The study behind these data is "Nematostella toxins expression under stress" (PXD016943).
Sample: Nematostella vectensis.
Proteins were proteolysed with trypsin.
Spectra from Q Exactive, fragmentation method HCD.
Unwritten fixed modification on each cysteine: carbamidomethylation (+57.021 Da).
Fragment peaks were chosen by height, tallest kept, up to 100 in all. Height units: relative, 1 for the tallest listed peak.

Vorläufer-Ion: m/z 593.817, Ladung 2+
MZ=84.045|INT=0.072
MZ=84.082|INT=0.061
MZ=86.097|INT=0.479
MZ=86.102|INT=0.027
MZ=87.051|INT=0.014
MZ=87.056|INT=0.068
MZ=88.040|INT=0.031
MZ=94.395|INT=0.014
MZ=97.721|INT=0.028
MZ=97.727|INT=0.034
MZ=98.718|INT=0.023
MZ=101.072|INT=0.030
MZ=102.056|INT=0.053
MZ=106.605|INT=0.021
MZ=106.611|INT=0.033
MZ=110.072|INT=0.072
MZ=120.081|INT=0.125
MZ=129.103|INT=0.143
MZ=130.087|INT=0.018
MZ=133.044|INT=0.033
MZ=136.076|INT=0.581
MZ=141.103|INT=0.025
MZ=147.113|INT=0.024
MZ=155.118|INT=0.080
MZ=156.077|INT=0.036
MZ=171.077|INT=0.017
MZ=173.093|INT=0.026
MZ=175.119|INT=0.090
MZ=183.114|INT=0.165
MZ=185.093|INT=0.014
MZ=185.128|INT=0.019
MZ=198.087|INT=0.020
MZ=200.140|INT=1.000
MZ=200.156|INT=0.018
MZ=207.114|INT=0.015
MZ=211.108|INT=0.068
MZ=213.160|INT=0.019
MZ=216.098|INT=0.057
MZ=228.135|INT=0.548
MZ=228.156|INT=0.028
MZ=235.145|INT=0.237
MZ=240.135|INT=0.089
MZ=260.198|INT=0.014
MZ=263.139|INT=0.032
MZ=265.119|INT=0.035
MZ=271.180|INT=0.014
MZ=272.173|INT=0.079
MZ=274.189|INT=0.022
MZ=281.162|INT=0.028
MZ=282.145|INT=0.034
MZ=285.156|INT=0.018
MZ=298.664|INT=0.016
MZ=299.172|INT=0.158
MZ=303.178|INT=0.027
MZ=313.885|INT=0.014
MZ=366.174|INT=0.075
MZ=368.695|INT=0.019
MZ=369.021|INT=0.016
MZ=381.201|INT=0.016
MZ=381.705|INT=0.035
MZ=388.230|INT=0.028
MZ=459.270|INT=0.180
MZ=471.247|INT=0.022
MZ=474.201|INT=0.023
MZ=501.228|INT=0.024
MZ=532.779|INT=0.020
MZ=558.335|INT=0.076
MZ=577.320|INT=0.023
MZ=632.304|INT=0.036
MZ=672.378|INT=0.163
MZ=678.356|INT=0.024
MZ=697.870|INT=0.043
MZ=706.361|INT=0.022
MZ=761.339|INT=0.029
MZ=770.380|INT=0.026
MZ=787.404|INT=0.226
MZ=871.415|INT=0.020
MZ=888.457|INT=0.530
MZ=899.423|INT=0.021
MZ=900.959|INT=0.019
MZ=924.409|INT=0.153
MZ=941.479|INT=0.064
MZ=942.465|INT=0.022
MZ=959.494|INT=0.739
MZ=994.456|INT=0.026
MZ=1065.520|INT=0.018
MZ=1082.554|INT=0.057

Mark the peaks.
  175.119 y1 +R
  274.189 y2 +V
  388.230 y3 +N
  459.270 y4 +A
  558.335 y5 +V
  672.378 y6 +N
  787.404 y7 +D
  888.457 y8 +T
  959.494 y9 +A
  228.135 b2 +NL
  299.172 b3 +A
  770.380 y7-NH3
  871.415 y8-NH3
  941.479 y9-H2O
  942.465 y9-NH3
  471.247 y9-H2O++
  211.108 b2-NH3
  281.162 b3-H2O
  282.145 b3-NH3
  87.056 a1
  200.140 a2
  271.180 a3
  173.093 internal AT
  185.128 internal LA
  285.156 internal NVA
  86.097 immonium L/I
  88.040 immonium D

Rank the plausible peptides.
NLATDNVANVR, 0.99

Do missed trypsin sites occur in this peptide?
Zero.

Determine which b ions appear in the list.
b2 and b3.

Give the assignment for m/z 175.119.
The ion at m/z 175.119 is y1, corresponding to the last residue (R), charge 1+.

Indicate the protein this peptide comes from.
Phosphatase PP2A regulatory subunit A/Splicing factor 3B subunit 1-like HEAT repeat domain-containing protein (NEMVEDRAFT_v1g237453, A7SRI7), residues 527 to 537.